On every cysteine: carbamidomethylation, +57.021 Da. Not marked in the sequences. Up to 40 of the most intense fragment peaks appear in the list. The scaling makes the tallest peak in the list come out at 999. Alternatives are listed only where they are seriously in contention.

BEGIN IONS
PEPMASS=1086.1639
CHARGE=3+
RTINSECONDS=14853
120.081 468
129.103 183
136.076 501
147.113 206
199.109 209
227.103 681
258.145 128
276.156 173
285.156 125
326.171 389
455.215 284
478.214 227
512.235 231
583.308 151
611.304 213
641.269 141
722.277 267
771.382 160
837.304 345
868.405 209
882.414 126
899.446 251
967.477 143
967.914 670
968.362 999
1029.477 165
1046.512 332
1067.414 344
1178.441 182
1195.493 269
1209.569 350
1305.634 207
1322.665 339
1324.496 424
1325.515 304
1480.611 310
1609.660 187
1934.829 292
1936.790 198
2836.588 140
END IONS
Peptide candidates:
1) NGIQNMLQFYIPEVEGVEQVMDDESDEK (0.99)
Modifications: none; Elemental formula: C139H214N34O52S2; Error: +3.4 ppm; Share of listed intensity explained: 90%; Backbone bonds with an ion: 17 of 27; Precursor neutral mass: 3255.470 Da
Fragment assignments: imm. F = 120.081 | y1-H2O = 129.103 | imm. Y = 136.076 | y1 = 147.113 | PE-CO internal = 199.109 | PE internal = 227.103 | y2-H2O = 258.145 | y2 = 276.156 | b3 = 285.156 | PEV internal = 326.171 | PEVE internal = 455.215 | y4 = 478.214 | PEVEG internal = 512.235 | PEVEGV internal = 611.304 | b6-NH3 = 641.269 | y6 = 722.277 | b7 = 771.382 | y7 = 837.304 | b8-NH3 = 882.414 | b8 = 899.446 | y17++ = 967.914 | y8 = 968.362 | b9-NH3 = 1029.477 | b9 = 1046.512 | y9 = 1067.414 | y10-NH3 = 1178.441 | y10 = 1195.493 | b10 = 1209.569 | b11-NH3 = 1305.634 | b11 = 1322.665 | y11 = 1324.496 | y13 = 1480.611 | y14 = 1609.660 | y17 = 1934.829

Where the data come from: The sample is from Homo sapiens. Recorded for this sample: material: cell line; strain: TOV112D. Protease: trypsin. Ions fragmented via HCD.